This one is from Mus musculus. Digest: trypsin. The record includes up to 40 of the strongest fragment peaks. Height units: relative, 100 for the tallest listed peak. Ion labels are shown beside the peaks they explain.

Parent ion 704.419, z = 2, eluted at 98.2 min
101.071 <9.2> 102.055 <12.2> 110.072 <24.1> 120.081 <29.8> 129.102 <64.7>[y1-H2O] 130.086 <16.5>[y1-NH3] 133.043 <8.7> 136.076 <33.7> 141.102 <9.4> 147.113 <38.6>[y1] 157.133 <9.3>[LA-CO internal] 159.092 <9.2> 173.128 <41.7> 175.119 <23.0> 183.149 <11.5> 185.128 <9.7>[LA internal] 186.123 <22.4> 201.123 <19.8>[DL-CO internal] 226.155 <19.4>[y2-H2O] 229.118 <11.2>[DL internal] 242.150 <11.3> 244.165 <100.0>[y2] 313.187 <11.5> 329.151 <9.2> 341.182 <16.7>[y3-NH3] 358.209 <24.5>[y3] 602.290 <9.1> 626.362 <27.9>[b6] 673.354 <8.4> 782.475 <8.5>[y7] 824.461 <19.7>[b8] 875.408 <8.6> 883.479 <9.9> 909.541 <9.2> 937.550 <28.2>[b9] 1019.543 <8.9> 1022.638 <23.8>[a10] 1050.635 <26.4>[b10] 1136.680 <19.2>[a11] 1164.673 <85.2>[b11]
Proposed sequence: GRDLALPTLLNPK
Estimated confidence: confident, 99%
Modifications: none
Intensity explained: 64%
Cleavages seen: 6 of 12
From protein: Mannosyl-oligosaccharide glucosidase (Mogs, Q80UM7)
Species: Mus musculus
Residues the ladder does not order: G1-L6, P7-T8